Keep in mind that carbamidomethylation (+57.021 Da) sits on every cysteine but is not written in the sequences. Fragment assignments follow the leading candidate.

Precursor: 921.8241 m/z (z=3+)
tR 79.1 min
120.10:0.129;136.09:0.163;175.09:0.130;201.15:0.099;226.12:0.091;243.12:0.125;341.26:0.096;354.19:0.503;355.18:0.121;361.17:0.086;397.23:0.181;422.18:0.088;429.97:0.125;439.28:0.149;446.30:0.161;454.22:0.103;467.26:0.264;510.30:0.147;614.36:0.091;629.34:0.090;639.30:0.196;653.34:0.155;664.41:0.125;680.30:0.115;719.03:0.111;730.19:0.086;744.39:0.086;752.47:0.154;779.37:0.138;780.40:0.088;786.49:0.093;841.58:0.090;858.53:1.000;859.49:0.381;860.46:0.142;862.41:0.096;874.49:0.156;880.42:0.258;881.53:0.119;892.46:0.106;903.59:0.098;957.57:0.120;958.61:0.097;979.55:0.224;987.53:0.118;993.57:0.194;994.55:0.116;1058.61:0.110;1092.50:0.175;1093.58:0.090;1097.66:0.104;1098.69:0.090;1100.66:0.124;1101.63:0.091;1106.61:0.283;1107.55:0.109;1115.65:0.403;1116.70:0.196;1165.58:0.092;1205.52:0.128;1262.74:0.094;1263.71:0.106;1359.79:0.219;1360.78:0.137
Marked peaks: y1 +R 175.09; y4 +LAS 446.30; y8 858.53; y8 2+ 429.97; y9 +V 957.57; y10 +T 1058.61; y11 +G 1115.65; b8 874.49; b9 +I 987.53; b10 +L 1100.66; b11 +Y 1263.71; y11-H2O 1097.66; b6-H2O 629.34; b7-NH3 or y7-NH3 744.39; imm(Y) 136.09; y8 isotope 859.49; y11-H2O isotope 1098.69; b10 isotope 1101.63; y11 isotope 1116.70
Peptide call: YGISPENIILYGQSIGTVPTVDLASR (probable)
Modified residues: none | Molecular formula: C124H199N31O40 | Calculated mass: 2762.4491 Da | Mass error: +0.5 ppm | Share of listed intensity explained: 37% | Backbone bonds with an ion: 10 of 25 | Order taken from the database: Y1-I8, G12-I15, P19-D22, L23-S25

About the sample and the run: The material is from Exaiptasia diaphana. The peptides come from proteins digested with trypsin. How were the spectra acquired? On Orbitrap Fusion Lumos, using HCD. MS2 resolution: low (0.5 m/z tolerance).